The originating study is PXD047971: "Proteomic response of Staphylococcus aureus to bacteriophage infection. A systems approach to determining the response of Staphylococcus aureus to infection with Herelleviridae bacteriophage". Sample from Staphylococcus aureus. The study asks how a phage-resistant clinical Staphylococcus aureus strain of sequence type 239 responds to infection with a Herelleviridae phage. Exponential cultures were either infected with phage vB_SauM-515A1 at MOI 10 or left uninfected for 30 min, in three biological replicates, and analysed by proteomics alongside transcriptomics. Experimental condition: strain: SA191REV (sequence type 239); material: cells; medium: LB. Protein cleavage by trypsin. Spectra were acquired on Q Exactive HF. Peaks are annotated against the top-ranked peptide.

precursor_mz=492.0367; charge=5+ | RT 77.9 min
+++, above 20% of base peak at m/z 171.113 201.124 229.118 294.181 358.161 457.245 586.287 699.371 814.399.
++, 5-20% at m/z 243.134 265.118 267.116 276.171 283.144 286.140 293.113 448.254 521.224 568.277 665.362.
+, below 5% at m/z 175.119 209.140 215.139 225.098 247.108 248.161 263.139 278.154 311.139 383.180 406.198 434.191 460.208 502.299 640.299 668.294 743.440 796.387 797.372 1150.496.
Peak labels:
175.119 → y1 +R
276.171 → y2 +T
448.254 → y4 +AT
1150.496 → y10
201.124 → b2 +IS
568.277 → y5-NH3
Leading candidate: ISHMPIDYIHVSMMDTHATTR (high)
Modifications: none; Monoisotopic mass: 2455.1447 Da; Explained intensity: 13%; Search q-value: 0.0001; Precursor neutral mass: 2455.147 Da; Order taken from the database: I1-S2, H3-V11, S12-H17, A18-T19